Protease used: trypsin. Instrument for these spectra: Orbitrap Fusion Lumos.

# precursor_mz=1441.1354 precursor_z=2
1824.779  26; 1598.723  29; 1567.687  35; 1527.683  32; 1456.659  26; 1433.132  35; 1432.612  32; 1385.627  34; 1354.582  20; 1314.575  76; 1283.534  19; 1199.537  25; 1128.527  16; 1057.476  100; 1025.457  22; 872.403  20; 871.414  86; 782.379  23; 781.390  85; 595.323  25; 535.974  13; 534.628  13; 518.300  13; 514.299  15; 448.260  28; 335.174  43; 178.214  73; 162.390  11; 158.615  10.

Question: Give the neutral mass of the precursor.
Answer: Taking the proton mass 1.00728 off the m/z and then multiplying by 2 gives 2880.256 Da.

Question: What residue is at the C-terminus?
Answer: K, lysine.

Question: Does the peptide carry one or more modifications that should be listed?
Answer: No.

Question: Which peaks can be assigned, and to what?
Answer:
- y3, 335.174
- y4, 448.260
- y5, 595.323
- y7, 781.390
- b7, 871.414
- y9, 1025.457
- b9, 1057.476
- b10, 1128.527
- b11, 1199.537
- y11, 1283.534
- b12, 1314.575
- y12, 1354.582
- b13, 1385.627
- parent-NH3(2+), 1432.612
- b14, 1456.659
- b15, 1527.683
- y15, 1567.687
- b16, 1598.723
- y18, 1824.779

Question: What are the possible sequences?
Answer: {"LREEEVDADAADAAAAEEEDGEFLGMK": 0.99}

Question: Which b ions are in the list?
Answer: b7, b9, b10, b11, b12, b13, b14, b15 and b16.

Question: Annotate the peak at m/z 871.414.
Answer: Peak at m/z 871.414, assigned b7: the first 7 residues (LREEEVD), charge 1+.

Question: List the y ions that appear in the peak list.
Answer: y3, y4, y5, y7, y9, y11, y12, y15 and y18.

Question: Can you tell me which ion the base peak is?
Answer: Peak at m/z 1057.476, assigned b9: the first 9 residues (LREEEVDAD), charge 1+.